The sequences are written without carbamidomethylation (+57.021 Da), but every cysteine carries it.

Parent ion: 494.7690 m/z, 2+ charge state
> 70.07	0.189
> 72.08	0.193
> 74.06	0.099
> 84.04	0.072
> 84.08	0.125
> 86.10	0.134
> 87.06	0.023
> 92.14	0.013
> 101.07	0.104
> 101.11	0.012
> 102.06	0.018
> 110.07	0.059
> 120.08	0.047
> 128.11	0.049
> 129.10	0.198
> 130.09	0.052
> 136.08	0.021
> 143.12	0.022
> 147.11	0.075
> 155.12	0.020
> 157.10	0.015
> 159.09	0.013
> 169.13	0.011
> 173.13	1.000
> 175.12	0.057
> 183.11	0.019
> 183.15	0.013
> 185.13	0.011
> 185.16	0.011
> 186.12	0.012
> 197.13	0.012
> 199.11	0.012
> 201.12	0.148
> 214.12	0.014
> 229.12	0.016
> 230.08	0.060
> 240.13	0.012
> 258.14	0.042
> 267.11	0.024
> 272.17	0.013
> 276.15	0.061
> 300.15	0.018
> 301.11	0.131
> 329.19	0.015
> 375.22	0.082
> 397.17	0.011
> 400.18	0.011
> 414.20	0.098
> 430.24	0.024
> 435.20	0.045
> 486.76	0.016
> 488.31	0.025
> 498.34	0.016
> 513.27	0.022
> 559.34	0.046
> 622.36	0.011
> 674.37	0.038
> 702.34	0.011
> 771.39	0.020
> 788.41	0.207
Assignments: a2 (173.13) | y7 (788.41) | y1-H2O (129.10) | immonium V (72.08) | b2 (201.12) | immonium L/I (86.10) | internal-NDA (301.11) | immonium K-NH3 (84.08) | a1 (74.06) | internal-NDAL (414.20) | y3 (375.22) | y1 (147.11) | immonium E-H2O (84.04) | y2 (276.15) | internal-ND (230.08) | y1-NH3 (130.09) | y5 (559.34) | y2-H2O (258.14) | y6 (674.37) | y4 (488.31) | immonium N (87.06) | y7-NH3 (771.39) | b2-H2O (183.11) | internal-DAL (300.15) | immonium E (102.06) | internal-VE (229.12) | internal-VN (214.12) | internal-VN-CO (186.12) | immonium K (101.11) | internal-VNDA (400.18) | internal-AL (185.13)
Top hit: TVNDALVEK
Reliability: 99%
Molecular formula: C42H73N11O16 | Explained intensity: 78% | Bond coverage: 7 of 8 | Order not fixed by the main ion series: T1-V2

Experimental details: Species: Roseburia intestinalis L1-82. Sample details: strain: L1-82; genome: PRJNA30005; medium: YCFA with 0.5% glucose; time: mid-exponential phase. For digestion, trypsin was used. Spectra from Q Exactive, fragmentation method HCD.